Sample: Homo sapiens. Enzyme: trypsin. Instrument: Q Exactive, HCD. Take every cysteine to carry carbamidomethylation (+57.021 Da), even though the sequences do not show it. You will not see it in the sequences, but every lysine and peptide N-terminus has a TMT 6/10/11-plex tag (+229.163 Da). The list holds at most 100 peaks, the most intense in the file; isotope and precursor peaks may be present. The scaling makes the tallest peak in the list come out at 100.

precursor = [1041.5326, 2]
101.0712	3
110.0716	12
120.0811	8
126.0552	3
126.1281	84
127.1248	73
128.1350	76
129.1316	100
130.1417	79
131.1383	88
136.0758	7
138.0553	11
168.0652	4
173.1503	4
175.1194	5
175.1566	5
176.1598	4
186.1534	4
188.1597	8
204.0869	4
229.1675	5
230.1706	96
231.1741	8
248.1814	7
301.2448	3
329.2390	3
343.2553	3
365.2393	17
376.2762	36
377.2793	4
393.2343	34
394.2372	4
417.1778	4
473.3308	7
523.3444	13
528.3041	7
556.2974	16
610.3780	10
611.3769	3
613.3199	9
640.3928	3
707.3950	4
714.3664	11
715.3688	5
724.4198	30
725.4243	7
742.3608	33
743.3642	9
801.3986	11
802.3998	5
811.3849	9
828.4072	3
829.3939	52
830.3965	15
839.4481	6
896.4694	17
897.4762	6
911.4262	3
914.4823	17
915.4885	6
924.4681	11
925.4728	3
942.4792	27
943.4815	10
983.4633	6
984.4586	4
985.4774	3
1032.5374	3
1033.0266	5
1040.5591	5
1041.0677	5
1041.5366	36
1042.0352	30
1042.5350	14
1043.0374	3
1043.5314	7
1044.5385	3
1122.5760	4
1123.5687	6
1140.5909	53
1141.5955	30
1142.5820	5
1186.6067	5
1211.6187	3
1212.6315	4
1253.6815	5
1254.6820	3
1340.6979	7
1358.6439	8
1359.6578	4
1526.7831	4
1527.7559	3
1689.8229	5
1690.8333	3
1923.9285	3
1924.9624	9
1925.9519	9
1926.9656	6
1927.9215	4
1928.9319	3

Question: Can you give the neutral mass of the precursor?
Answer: 2081.051 Da, where the mass equals 2 times (m/z − 1.00728).

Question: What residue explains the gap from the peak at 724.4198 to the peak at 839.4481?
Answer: The gap equals 115.0283 and corresponds to aspartate (D), which has a residue mass of 115.0269.

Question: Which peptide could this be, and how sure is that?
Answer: YYGESLPFGDNSFK
Confidence in the match: 0.99

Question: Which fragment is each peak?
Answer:
- y1+, 376.2762
- y2+, 523.3444
- y3+, 610.3780
- y4+, 724.4198
- y5+, 839.4481
- y6+, 896.4694
- y8+, 1140.5909
- y9+, 1253.6815
- y10+, 1340.6979
- y12+, 1526.7831
- y13+, 1689.8229
- b1+, 393.2343
- b2+, 556.2974
- b3+, 613.3199
- b4+, 742.3608
- b5+, 829.3939
- b6+, 942.4792
- b8+, 1186.6067
- b10+, 1358.6439
- y4-NH3+, 707.3950
- y8-H2O+, 1122.5760
- y8-NH3+, 1123.5687
- b5-H2O+, 811.3849
- b6-H2O+, 924.4681
- a1+, 365.2393
- a2+, 528.3041
- a4+, 714.3664
- a5+, 801.3986
- a6+, 914.4823
- prec-H2O++, 1032.5374
- prec-NH3++, 1033.0266
- prec++, 1041.5366
- int(PFGD), 417.1778
- immonium F, 120.0811
- immonium Y, 136.0758
- cleaved tag, 230.1706
- tag reporter, 126.1281
- tag reporter, 127.1248
- tag reporter, 128.1350
- tag reporter, 129.1316
- tag reporter, 130.1417
- tag reporter, 131.1383
- cleaved tag iso1, 231.1741
- y1+ iso1, 377.2793
- b1+ iso1, 394.2372
- y3+ iso1, 611.3769
- a4+ iso1, 715.3688
- y4+ iso1, 725.4243
- b4+ iso1, 743.3642
- a5+ iso1, 802.3998
- b5+ iso1, 830.3965
- y6+ iso1, 897.4762
- a6+ iso1, 915.4885
- b6-H2O+ iso1, 925.4728
- b6+ iso1, 943.4815
- prec++ iso1, 1042.0352
- prec++ iso2, 1042.5350
- prec++ iso3, 1043.0374
- y8+ iso1, 1141.5955
- y9+ iso1, 1254.6820
- b10+ iso1, 1359.6578
- y13+ iso1, 1690.8333

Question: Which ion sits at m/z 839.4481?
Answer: That's y5+ at m/z 839.4481, in other words the last 5 residues (DNSFK), charge 1+.